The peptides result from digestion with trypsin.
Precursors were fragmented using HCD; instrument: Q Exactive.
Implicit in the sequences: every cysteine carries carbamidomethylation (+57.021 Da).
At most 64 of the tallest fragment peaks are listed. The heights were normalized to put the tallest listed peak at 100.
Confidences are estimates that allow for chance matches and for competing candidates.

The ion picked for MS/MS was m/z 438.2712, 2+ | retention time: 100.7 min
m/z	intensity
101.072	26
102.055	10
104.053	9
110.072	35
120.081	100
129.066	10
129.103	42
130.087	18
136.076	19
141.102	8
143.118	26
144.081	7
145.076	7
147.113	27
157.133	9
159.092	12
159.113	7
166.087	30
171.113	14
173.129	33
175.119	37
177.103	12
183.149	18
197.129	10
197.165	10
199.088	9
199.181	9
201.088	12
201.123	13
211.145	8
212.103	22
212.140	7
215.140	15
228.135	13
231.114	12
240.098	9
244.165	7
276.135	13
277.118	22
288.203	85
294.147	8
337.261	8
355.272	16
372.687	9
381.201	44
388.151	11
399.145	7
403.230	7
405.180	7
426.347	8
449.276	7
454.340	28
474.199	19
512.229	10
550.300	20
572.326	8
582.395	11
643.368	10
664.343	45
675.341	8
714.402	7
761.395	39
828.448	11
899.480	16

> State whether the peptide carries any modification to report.
No, none.

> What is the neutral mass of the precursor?
Neutral mass: 874.528 Da; formula: (m/z − 1.00728) × 2.

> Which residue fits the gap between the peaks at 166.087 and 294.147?
Subtraction gives 128.060, which matches the residue mass of glutamine (Q) (128.059).

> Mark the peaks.
101.072 [immonium Q], 120.081 [immonium F], 166.087 [y1], 276.135 [y2-H2O], 277.118 [y2-NH3], 294.147 [y2], 337.261 [b3-H2O], 355.272 [b3], 405.180 [y3-NH3], 426.347 [a4], 454.340 [b4], 582.395 [b5]

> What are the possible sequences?
KLIVQQF
Confidence in the match: good

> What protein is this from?
DNA replication licensing factor MCM2 (mcm2, A0A0R4IF65, Danio rerio), residues 883 to 889; it is shared, with other genes numbering 7.

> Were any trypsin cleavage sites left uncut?
Missed after K1; count 1.

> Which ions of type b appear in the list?
b3, b4 and b5.